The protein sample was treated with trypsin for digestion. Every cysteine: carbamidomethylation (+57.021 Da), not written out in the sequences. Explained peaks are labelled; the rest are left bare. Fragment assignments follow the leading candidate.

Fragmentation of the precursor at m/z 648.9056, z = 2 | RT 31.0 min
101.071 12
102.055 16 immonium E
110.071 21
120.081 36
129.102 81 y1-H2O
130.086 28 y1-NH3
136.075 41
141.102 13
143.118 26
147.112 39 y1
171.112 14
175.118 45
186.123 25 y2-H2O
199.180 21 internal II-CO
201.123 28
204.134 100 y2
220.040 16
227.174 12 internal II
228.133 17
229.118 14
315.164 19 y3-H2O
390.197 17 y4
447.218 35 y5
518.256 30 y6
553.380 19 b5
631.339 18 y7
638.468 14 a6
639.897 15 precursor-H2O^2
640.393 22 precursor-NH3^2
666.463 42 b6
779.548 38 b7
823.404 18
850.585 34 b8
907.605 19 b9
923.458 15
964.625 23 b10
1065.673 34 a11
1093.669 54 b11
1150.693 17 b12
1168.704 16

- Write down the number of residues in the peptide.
  13 amino acid residues.

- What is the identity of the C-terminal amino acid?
  K (lysine).

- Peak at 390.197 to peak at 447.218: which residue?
  Gap: 57.021 | Match: glycine (G) | Residue mass: 57.021

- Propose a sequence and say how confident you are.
  RVLAIILAGGEGK [99%]